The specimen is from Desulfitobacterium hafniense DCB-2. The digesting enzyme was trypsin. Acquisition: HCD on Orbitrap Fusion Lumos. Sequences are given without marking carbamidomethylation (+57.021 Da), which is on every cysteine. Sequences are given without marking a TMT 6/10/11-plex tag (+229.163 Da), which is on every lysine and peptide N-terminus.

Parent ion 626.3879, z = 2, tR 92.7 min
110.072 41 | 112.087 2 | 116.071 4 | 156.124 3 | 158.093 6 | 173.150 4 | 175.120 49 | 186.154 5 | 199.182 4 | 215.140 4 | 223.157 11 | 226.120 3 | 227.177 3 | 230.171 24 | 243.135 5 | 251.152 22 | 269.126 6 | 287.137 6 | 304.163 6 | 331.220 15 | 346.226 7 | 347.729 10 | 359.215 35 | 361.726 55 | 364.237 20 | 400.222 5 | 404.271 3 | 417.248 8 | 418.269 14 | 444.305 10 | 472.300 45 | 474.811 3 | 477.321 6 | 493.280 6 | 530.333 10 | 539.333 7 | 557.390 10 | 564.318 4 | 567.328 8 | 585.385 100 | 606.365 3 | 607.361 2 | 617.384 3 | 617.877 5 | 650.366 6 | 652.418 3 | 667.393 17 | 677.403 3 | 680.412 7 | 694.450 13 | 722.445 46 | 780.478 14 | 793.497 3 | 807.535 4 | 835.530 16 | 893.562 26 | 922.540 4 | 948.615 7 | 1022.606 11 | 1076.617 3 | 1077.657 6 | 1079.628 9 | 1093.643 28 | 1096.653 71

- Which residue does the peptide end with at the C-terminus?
  R (arginine).

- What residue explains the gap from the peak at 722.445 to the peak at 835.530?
  A gap of 113.085 fits leucine or isoleucine (L/I), residue mass 113.084.

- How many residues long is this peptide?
  It contains 8 residues.

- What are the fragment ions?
  175.12 -> y1, 304.16 -> y2, 417.25 -> y3, 530.33 -> y4, 667.39 -> y5, 780.48 -> y6, 893.56 -> y7, 359.22 -> b1, 472.30 -> b2, 585.39 -> b3, 722.45 -> b4, 361.73 -> b4^2+, 835.53 -> b5, 418.27 -> b5^2+, 948.62 -> b6, 474.81 -> b6^2+, 1077.66 -> b7, 539.33 -> b7^2+, 158.09 -> y1-17, 287.14 -> y2-17, 400.22 -> y3-17, 650.37 -> y5-17, 331.22 -> a1, 444.31 -> a2, 557.39 -> a3, 694.45 -> a4, 807.54 -> a5, 617.38 -> prec-18^2+, 617.88 -> prec-17^2+, 199.18 -> internal LL-28, 215.14 -> internal LE-28, 223.16 -> internal LH-28, 227.18 -> internal LL, 243.14 -> internal LE, 251.15 -> internal LH, 364.24 -> internal LLH, 477.32 -> internal LLHL, 493.28 -> internal HLLE, 110.07 -> imm H, 112.09 -> imm R-17, 230.17 -> cleaved tag

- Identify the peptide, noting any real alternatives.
  ELLHLLER 99%